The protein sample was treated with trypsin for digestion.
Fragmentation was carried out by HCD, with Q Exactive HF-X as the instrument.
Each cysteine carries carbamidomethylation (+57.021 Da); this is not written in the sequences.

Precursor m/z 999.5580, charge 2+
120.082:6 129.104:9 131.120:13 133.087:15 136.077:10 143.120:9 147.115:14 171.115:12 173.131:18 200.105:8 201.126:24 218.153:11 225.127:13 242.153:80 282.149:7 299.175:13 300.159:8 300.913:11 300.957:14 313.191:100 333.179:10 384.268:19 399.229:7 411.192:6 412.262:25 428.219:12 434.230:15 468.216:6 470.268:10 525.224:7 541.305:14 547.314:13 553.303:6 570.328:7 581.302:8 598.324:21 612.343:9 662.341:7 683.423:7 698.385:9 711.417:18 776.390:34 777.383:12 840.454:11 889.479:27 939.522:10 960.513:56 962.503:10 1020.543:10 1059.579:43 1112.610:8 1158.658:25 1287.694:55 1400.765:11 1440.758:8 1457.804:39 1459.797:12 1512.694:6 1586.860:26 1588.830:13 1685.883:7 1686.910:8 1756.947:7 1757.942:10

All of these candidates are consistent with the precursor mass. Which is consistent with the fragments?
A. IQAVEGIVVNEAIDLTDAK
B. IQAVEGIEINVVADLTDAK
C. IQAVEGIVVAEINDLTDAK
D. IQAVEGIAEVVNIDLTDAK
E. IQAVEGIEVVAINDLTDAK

E - IQAVEGIEVVAINDLTDAK. Per candidate, the matched b and y ions number 17 for A, 19 for B, 19 for C, 18 for D and 24 for E.

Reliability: confident
Peak annotations:
m/z 129.104: y_1-H2O+
m/z 143.120: int(AV-CO)
m/z 147.115: y_1+
m/z 171.115: int(AV)
m/z 200.105: int(QA)
m/z 201.126: y_2-NH3+
m/z 218.153: y_2+
m/z 225.127: b_2-NH3+
m/z 242.153: b_2+
m/z 282.149: int(AVE-H2O)
m/z 299.175: int(QAV)
m/z 300.159: int(AVE)
m/z 313.191: b_3+
m/z 333.179: y_3+
m/z 384.268: a_4+
m/z 399.229: int(VEGI)
m/z 412.262: b_4+
m/z 428.219: int(QAVE)
m/z 434.230: y_4+
m/z 541.305: b_5+
m/z 547.314: y_5+
m/z 570.328: a_6+
m/z 581.302: b_6-NH3+
m/z 598.324: b_6+
m/z 662.341: y_6+
m/z 711.417: b_7+
m/z 776.390: y_7+
m/z 840.454: b_8+
m/z 889.479: y_8+
m/z 939.522: b_9+
m/z 960.513: y_9+
m/z 1059.579: y_10+
m/z 1158.658: y_11+
m/z 1287.694: y_12+
m/z 1400.765: y_13+
m/z 1440.758: y_14-NH3+
m/z 1457.804: y_14+
m/z 1586.860: y_15+
m/z 1685.883: y_16+
m/z 1756.947: y_17+
m/z 1757.942: y_17+ isotope